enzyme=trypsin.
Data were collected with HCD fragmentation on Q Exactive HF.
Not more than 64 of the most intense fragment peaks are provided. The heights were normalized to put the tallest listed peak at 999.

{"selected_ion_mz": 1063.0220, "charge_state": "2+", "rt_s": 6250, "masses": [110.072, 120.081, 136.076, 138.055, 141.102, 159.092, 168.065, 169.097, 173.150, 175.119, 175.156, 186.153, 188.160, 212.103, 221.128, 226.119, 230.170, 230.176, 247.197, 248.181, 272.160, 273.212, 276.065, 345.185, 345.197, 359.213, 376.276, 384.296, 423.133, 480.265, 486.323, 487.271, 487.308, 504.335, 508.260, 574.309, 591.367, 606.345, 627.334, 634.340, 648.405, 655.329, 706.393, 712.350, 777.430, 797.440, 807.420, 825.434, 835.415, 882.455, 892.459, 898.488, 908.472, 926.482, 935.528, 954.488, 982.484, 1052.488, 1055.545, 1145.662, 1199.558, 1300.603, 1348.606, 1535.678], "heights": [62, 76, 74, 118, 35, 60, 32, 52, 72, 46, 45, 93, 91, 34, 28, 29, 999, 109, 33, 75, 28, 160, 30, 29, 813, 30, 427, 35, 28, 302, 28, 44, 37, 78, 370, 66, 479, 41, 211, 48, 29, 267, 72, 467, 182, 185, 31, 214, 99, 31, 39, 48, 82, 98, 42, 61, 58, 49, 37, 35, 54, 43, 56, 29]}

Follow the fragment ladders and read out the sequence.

Precursor neutral mass is 2124.029 Da (m/z 1063.0220, charge state 2+).

y ladder as read from the C-terminus, with water plus a proton (19.018) as the base:
y1 376.276: +357.258 = K(+229.16)
y2 504.335: +128.059 = Q
y3 591.367: +87.032 = S
y4 706.393: +115.026 = D
y5 777.430: +71.037 = A
y6 892.459: +115.029 = D
y7 1052.488: +160.029 = C(+57.02)
y8 1199.558: +147.070 = F
y9 1300.603: +101.045 = T
Difference between MH+ and the last y ion: 824.43 = residues left unassigned

From the N-terminus, the b series, with one proton (1.007) as its origin:
b1 345.197: +344.190 = D with the terminal +229.16
b2 508.260: +163.063 = Y
b3 655.329: +147.069 = F
b4 712.350: +57.021 = G
b5 825.434: +113.084 = L/I
b6 926.482: +101.048 = T
b(n) 1348.606: +422.124 = residues left unassigned

The peptide [+229.1629]-DYFGLTFC[+57.0215]DADSQK[+229.1629] is the match, with a theoretical mass of 2124.024 Da. These steps cannot tell L from I.

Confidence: almost certain, 99%
Assignments:
- 376.276: y1
- 504.335: y2
- 591.367: y3
- 706.393: y4
- 777.430: y5
- 892.459: y6
- 1052.488: y7
- 1199.558: y8
- 1300.603: y9
- 345.197: b1
- 508.260: b2
- 655.329: b3
- 712.350: b4
- 825.434: b5
- 926.482: b6
- 1348.606: b9
- 486.323: y2-H2O
- 487.308: y2-NH3
- 807.420: b5-H2O
- 908.472: b6-H2O
- 1055.545: b7-H2O
- 480.265: a2
- 627.334: a3
- 797.440: a5
- 898.488: a6
- 272.160: internal-GLT
- 276.065: internal-C[+57.0215]D
- 423.133: internal-FC[+57.0215]D
- 120.081: F immonium
- 136.076: Y immonium
- 230.170: whole tag